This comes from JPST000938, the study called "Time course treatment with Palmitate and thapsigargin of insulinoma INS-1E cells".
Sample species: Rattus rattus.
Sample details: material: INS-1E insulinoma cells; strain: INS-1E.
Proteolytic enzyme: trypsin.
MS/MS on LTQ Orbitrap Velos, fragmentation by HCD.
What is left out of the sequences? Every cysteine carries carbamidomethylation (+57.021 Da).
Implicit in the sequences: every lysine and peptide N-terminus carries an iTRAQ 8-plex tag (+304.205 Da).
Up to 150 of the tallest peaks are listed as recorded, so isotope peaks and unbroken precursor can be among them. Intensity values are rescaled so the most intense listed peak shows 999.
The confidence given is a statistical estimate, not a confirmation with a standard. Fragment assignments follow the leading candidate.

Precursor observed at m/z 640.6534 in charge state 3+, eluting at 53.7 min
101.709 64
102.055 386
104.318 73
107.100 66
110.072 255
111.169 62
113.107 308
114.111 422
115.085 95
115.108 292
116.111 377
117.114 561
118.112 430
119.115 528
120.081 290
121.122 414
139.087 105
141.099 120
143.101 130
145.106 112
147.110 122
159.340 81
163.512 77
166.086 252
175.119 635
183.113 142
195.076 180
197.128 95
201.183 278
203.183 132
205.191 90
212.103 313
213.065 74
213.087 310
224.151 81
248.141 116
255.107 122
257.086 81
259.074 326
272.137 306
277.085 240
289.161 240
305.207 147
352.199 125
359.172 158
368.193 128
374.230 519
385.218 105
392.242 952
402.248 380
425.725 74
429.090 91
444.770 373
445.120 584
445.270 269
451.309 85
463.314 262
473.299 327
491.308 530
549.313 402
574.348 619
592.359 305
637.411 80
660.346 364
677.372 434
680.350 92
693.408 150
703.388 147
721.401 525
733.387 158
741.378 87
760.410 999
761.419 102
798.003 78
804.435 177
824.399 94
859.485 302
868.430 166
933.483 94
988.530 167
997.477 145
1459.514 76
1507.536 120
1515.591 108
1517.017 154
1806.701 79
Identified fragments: y1 at 175.12, y2 at 289.16, y3 at 402.25, y4 at 549.31, y5 at 677.37, y6 at 824.40, b1 at 392.24, b2 at 491.31, b3 at 592.36, b4 at 721.40, b5 at 868.43, b6 at 997.48, y2-NH3 at 272.14, y3-NH3 at 385.22, y5-NH3 at 660.35, y6-CH4SO at 760.41, y7-CH4SO at 859.49, y8-CH4SO at 988.53, b2-H2O at 473.30, b3-H2O at 574.35, b4-H2O at 703.39, b5-CH4SO at 804.44, b6-CH4SO at 933.48, a2 at 463.31, a4 at 693.41, int EM[+15.9949]-H2O at 259.07, int EM[+15.9949] at 277.09, imm E at 102.06, cleaved tag at 305.21, reporter ion at 113.11, reporter ion at 114.11, reporter ion at 115.11, reporter ion at 116.11, reporter ion at 117.11, reporter ion at 118.11, reporter ion at 119.12, reporter ion at 121.12, y6-CH4SO isotope at 761.42
Hits:
1. SVTEM[+15.9949]EVM[+15.9949]QFLNR: very high, 99%
PTMs: oxidation on M5 and oxidation on M8
Calculated mass: 1918.9435 Da
Matched intensity: 64%
Cleavages seen: 12 of 12
Measured neutral mass: 1918.938 Da